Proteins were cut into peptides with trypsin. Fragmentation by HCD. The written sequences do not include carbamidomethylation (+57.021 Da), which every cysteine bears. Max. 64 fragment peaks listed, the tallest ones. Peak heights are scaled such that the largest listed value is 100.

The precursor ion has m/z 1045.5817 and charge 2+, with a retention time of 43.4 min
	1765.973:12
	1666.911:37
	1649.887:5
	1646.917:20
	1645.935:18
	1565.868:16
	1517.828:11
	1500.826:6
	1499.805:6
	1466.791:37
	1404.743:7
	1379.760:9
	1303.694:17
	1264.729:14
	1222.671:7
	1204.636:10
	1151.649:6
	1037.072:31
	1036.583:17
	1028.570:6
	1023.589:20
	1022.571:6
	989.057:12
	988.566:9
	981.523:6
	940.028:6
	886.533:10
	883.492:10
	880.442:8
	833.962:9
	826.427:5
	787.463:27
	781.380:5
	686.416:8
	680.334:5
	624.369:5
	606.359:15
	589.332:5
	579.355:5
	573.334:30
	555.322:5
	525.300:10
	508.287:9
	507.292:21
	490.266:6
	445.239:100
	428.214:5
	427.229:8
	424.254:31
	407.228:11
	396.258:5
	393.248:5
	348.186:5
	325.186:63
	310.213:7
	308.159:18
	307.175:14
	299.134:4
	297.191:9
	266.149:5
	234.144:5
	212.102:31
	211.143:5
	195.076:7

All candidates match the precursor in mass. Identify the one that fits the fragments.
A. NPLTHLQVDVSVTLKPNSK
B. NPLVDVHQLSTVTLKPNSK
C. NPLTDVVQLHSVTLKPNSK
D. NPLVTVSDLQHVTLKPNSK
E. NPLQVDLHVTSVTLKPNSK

Candidate D. Tally of matched b and y ions: 18 for A, 21 for B, 18 for C, 30 for D and 18 for E.

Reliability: confident
Assigned peaks: b2-NH3 195.076; PL internal 211.143; b2 212.102; y2 234.144; a3 297.191; PNS internal 299.134; b3-H2O 307.175; b3-NH3 308.159; PLV internal 310.213; b3 325.186; y3 348.186; a4 396.258; b4-NH3 407.228; b4 424.254; y4-H2O 427.229; y4-NH3 428.214; y4 445.239; b5-H2O 507.292; b5 525.300; y5-H2O 555.322; y5 573.334; b6-H2O 606.359; b6 624.369; y6 686.416; y7 787.463; b8 826.427; y15++ 833.962; y16++ 883.492; y8 886.533; y17++ 940.028; y18++ 988.566; y9 1023.589; prec-H2O++ 1036.583; prec-NH3++ 1037.072; y10 1151.649; b11 1204.636; y11 1264.729; b12 1303.694; y12 1379.760; b13 1404.743; y13 1466.791; b14-H2O 1499.805; b14 1517.828; y14 1565.868; b15 1645.935; y15-NH3 1649.887; y15 1666.911; y16 1765.973